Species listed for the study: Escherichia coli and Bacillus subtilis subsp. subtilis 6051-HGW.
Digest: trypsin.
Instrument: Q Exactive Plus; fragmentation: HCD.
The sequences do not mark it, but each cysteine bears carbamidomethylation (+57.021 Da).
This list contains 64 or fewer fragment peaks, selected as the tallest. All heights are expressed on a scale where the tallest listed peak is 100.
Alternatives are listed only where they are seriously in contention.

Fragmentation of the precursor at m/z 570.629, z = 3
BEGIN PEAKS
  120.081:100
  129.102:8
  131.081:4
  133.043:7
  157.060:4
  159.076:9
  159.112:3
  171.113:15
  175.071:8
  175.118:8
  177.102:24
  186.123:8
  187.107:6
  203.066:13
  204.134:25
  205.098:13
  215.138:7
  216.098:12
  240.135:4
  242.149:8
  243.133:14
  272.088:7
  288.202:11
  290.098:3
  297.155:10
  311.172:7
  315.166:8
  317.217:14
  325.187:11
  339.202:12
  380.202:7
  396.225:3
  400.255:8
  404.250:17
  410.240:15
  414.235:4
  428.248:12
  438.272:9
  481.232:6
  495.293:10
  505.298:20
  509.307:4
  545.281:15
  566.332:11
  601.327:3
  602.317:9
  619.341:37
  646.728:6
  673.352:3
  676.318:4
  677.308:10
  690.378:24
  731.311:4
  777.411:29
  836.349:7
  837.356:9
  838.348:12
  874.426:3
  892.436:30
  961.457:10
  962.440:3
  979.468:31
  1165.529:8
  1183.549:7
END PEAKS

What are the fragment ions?
y_2 +GK (204.134); y_3 +L (317.217); y_3^2 (159.112); y_4 +S (404.250); y_5 +T (505.298); y_6 +N (619.341); y_7 +A (690.378); y_8 +S (777.411); y_9 +D (892.436); y_10 +S (979.468); y_12 +GF (1183.549); b_2 +LG (171.113); b_3 +A (242.149); b_5 +SV (428.248); y_1-H2O (129.102); y_2-H2O (186.123); y_2-NH3 (187.107); y_6-H2O (601.327); y_6-NH3 (602.317); y_7-NH3 (673.352); y_8-H2O^2 (380.202); y_9-H2O (874.426); y_10-H2O (961.457); y_10-NH3 (962.440); y_10-H2O^2 (481.232); b_4-H2O (311.172); b_5-H2O (410.240); b_6-H2O (509.307); b_7-H2O (566.332); a_5 (400.255); internal AS-CO (131.081); internal AS (159.076); internal SD-CO (175.071); internal GF-CO (177.102); internal SD (203.066); internal GF (205.098); internal NT (216.098); internal SDS-H2O (272.088); internal SDS (290.098); internal GASV (315.166); Imm-F (120.081)

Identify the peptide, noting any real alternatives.
#1 LGASVVGFSDSANTSLGK (very strong)

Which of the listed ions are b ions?
b2, b3 and b5.

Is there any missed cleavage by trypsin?
No site was missed.

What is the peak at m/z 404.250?
The signal at m/z 404.250 is annotated y_4: the last 4 residues (SLGK), charge 1+.

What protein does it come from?
Aspartate carbamoyltransferase catalytic subunit (pyrB, P0A788, Escherichia coli), residues 67 to 84.